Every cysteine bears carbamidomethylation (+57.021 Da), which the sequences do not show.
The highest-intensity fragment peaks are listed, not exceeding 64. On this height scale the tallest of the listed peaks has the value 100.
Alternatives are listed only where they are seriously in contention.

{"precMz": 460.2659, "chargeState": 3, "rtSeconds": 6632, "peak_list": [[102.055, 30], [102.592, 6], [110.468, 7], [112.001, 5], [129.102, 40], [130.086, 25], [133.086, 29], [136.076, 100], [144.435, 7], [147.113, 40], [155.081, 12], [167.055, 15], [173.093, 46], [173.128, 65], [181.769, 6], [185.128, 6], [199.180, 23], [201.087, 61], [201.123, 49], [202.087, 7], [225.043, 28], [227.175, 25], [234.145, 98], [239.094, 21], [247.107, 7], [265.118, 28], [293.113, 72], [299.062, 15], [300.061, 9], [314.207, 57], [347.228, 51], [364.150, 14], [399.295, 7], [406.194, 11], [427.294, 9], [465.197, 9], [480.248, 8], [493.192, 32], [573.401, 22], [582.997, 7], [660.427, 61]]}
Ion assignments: 147.11 y1, 234.15 y2, 347.23 y3, 573.40 y5, 660.43 y6, 201.09 b2, 364.15 b3, 493.19 b4, 129.10 y1-H2O, 130.09 y1-NH3, 173.09 a2, 465.20 a4, 173.13 LS-CO internal, 199.18 IL-CO internal, 201.12 LS internal, 227.18 IL internal, 265.12 EY-CO internal, 293.11 EY internal, 314.21 ILS internal, 406.19 YEI internal, 427.29 ILSL internal, 102.06 imm(E), 136.08 imm(Y)
Top hit: AEYEILSLLISK (firm, 99%)
Modified residues: none
Chemical formula: C64H107N13O20
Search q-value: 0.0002
Taxon: Helicobacter pylori
Measured neutral mass: 1377.776 Da

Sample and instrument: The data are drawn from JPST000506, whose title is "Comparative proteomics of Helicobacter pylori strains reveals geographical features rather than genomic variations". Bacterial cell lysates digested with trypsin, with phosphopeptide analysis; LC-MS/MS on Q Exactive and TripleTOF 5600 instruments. Sample details: organism: Helicobacter pylori. Digestion protease: trypsin.